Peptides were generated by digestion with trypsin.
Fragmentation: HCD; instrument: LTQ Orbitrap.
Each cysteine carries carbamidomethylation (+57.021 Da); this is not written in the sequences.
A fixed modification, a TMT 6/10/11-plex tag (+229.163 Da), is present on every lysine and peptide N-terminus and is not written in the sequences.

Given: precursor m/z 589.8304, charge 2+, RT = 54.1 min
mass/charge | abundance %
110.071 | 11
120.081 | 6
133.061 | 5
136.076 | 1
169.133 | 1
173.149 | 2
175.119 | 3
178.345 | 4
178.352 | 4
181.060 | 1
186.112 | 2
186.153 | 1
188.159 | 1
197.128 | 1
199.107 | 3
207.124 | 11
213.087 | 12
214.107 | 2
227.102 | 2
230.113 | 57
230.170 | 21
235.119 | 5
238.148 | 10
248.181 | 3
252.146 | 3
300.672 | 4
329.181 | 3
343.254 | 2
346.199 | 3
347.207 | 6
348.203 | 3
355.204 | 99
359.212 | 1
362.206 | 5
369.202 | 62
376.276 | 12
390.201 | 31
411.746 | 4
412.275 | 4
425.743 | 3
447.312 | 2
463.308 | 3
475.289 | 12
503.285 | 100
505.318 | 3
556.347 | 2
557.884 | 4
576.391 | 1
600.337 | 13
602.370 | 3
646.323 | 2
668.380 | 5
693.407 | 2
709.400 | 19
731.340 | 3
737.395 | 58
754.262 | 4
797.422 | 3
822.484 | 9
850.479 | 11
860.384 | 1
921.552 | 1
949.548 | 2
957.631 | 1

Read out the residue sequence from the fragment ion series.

The precursor m/z of 589.8304 at charge 2+ translates to a neutral mass of 1177.646 Da.

y ions, from the C-terminus, starting at water plus a proton (19.018):
y1 133.061: +114.043 = N
y2 230.113: +97.052 = P
y3 329.181: +99.068 = V
Last y ion to whole peptide (MH+): 849.47 = a gap of unknown composition

b ions read from the N-terminal end; the starting point is a proton (1.007):
b1 390.201: +389.194 = C(+57.02) with the terminal +229.16
b2 503.285: +113.084 = L/I
b3 600.337: +97.052 = P
b4 737.395: +137.058 = H
b5 850.479: +113.084 = L/I
b6 949.548: +99.069 = V
Gap from the last b ion to MH+ - H2O: 211.09 = a gap that fits N + P (order open)

The peptide matched here is CLPHIVPN; its mass is calculated as 1177.648 Da. The ladders do not distinguish L from I.

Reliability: 0.99
What each peak is:
503.285 → b2
369.202 → b4²⁺
737.395 → b4
230.113 → y2
390.201 → b1
230.170 → tag ion
709.400 → a4
600.337 → b3
475.289 → a2
213.087 → y2-NH3
110.071 → imm(H)
850.479 → b5
207.124 → PH-CO internal
822.484 → a5
235.119 → PH internal
133.061 → y1
362.206 → a1
425.743 → b5²⁺
348.203 → LPH internal
329.181 → y3
949.548 → b6
197.128 → VP internal
169.133 → VP-CO internal
921.552 → a6